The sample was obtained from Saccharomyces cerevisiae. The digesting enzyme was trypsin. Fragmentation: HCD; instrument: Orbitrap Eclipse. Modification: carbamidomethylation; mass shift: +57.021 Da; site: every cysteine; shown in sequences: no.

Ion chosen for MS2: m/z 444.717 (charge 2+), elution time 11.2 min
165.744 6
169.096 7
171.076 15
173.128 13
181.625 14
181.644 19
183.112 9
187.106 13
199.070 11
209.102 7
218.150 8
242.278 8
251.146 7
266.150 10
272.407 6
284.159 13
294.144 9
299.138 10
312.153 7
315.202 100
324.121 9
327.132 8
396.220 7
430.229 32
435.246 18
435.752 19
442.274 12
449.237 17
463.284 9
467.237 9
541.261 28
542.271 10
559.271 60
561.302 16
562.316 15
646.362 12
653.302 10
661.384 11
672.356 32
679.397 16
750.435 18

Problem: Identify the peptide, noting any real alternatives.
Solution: ESIEDPAK (0.99)

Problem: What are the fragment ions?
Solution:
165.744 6 ?
169.096 7 PA internal
171.076 15 ?
173.128 13 ?
181.625 14 ?
181.644 19 ?
183.112 9 ?
187.106 13 ?
199.070 11 b2-H2O
209.102 7 ?
218.150 8 y2
242.278 8 ?
251.146 7 ?
266.150 10 ?
272.407 6 ?
284.159 13 ?
294.144 9 ?
299.138 10 ?
312.153 7 b3-H2O
315.202 100 y3
324.121 9 ?
327.132 8 ?
396.220 7 ?
430.229 32 y4
435.246 18 ?
435.752 19 ?
442.274 12 ?
449.237 17 ?
463.284 9 ?
467.237 9 ?
541.261 28 y5-H2O
542.271 10 ?
559.271 60 y5
561.302 16 ?
562.316 15 ?
646.362 12 ?
653.302 10 ?
661.384 11 ?
672.356 32 y6
679.397 16 ?
750.435 18 ?

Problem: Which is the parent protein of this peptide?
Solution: Acetyl-coenzyme A synthetase 1 (ACS1, Q01574), residues 82 to 89.